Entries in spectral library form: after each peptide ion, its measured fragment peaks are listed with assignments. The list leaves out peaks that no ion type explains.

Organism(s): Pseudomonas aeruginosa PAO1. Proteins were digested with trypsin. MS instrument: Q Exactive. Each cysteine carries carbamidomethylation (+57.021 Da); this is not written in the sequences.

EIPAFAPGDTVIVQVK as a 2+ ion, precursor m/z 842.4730
[120.0806, 45] "immonium F";
[129.1024, 167] "y1-H2O";
[130.0862, 40] "y1-NH3";
[141.1017, 145] "internal-PA-CO";
[147.1127, 118] "y1";
[169.0969, 327] "internal-PA";
[215.1384, 108] "a2";
[316.1648, 438] "internal-PAF";
[387.2023, 307] "internal-PAFA";
[393.2113, 46] "b4-H2O";
[473.3056, 78] "y4";
[528.3076, 136] "y10++";
[583.3097, 53] "internal-PGDTVI";
[712.4080, 53] "y14-H2O++";
[721.4022, 99] "y14++";
[721.9078, 111] "y14++ 13C";
[958.5466, 52] "y9";
[1055.6085, 999] "y10";
[1126.6444, 269] "y11";
[1273.7201, 151] "y12";
[1344.7548, 42] "y13";
[1441.7946, 55] "y14"
Conf.: 0.99

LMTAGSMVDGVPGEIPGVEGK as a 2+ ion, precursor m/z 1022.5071
[204.1339, 38] "y2";
[217.1363, 33] "a2";
[245.1311, 39] "b2";
[333.1768, 42] "y3";
[346.1762, 41] "b3";
[383.1925, 75] "internal-VPGE";
[397.2064, 27] "internal-PGEI";
[543.2636, 36] "b6-H2O";
[568.3040, 34] "y6-H2O";
[586.3188, 999] "y6";
[674.2989, 26] "b7-H2O";
[692.3131, 24] "b7";
[699.4003, 90] "y7";
[982.5179, 874] "y10";
[1044.4878, 42] "b11-H2O";
[1081.5823, 28] "y11";
[1138.6093, 77] "y12";
[1253.6381, 97] "y13";
[1254.6373, 112] "y13 13C";
[1352.7025, 81] "y14";
[1570.7816, 40] "y16"
Conf.: 0.99